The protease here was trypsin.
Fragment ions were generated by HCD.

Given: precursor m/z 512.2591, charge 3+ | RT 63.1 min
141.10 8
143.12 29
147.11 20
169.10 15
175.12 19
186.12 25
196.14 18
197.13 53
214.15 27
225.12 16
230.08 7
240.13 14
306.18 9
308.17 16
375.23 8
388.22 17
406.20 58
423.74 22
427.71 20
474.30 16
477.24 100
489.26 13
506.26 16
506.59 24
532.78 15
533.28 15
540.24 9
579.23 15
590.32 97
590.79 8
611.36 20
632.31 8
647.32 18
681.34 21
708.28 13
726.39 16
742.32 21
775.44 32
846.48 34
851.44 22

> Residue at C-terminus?
Arginine, R.

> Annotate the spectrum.
175.12 is y_1 +R | 406.20 is y_4 +SGS | 477.24 is y_5 +A | 590.32 is y_6 +L | 775.44 is y_7 +K[+57.0215] | 388.22 is y_7++ | 846.48 is y_8 +A | 423.74 is y_8++ | 489.26 is y_9++ +M | 532.78 is y_10++ +S | 647.32 is y_12++ +ND | 225.12 is b_2-NH3 | 540.24 is b_5-H2O | 742.32 is b_7-H2O | 214.15 is a_2 | 506.26 is p-H2O+++ | 230.08 is ND internal | 506.59 is p-H2O+++ isotope | 533.28 is y_10++ isotope

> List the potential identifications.
QINDSMAK[+57.0215]LASGSR (strong, 90%)

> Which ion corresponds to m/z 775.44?
m/z 775.44 is y_7: the last 7 residues (KLASGSR), charge 1+.

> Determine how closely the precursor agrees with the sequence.
Expected m/z 512.2596; deviation -1.0 ppm.

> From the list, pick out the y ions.
y1, y4, y5, y6, y7, y8, y9, y10 and y12.

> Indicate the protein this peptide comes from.
Flagellin (fliC5, Q6H8R3, Bdellovibrio bacteriovorus), residues 24 to 37 (other genes whose proteins hold it: 1).